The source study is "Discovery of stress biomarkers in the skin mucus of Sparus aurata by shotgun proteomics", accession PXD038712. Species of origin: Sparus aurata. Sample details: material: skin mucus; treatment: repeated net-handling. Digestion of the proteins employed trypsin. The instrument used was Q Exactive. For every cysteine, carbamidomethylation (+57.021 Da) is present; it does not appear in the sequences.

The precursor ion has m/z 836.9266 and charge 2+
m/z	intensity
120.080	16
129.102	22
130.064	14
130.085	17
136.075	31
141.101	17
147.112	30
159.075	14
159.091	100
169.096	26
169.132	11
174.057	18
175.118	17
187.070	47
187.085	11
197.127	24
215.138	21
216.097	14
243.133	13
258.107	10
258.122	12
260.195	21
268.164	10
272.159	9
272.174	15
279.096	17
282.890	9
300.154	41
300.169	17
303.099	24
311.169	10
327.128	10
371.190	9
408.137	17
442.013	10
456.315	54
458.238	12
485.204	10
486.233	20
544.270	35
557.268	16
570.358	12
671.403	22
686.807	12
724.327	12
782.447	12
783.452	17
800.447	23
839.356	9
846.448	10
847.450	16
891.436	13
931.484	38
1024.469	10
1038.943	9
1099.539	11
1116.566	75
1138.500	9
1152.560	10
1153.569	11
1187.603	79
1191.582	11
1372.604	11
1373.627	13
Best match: GELWAGQMETNPVLK, 0.90
Share of listed intensity explained: 62%; Protein match: Serrate, RNA effector molecule (SRRT, A0A671VFC3); Position in protein: 566-580; Protein's organism: Sparus aurata; Observed mass: 1671.839 Da
Explained peaks:
120.080	16	n/a
129.102	22	y1-H2O
130.064	14	n/a
130.085	17	y1-NH3
136.075	31	n/a
141.101	17	n/a
147.112	30	y1
159.075	14	a2
159.091	100	imm W
169.096	26	n/a
169.132	11	int(PV-CO)
174.057	18	n/a
175.118	17	n/a
187.070	47	b2
187.085	11	n/a
197.127	24	int(PV)
215.138	21	int(EL-CO)
216.097	14	int(TN)
243.133	13	int(EL)
258.107	10	n/a
258.122	12	int(WA)
260.195	21	y2
268.164	10	n/a
272.159	9	a3
272.174	15	int(LW-CO)
279.096	17	n/a
282.890	9	n/a
300.154	41	b3
300.169	17	int(LW)
303.099	24	n/a
311.169	10	int(NPV)
327.128	10	n/a
371.190	9	n/a
408.137	17	n/a
442.013	10	n/a
456.315	54	y4
458.238	12	a4
485.204	10	n/a
486.233	20	b4
544.270	35	n/a
557.268	16	b5
570.358	12	y5
671.403	22	y6
686.807	12	n/a
724.327	12	n/a
782.447	12	n/a
783.452	17	n/a
800.447	23	y7
839.356	9	n/a
846.448	10	n/a
847.450	16	n/a
891.436	13	n/a
931.484	38	y8
1024.469	10	n/a
1038.943	9	n/a
1099.539	11	y10-NH3
1116.566	75	y10
1138.500	9	n/a
1152.560	10	n/a
1153.569	11	n/a
1187.603	79	y11
1191.582	11	n/a
1372.604	11	n/a
1373.627	13	n/a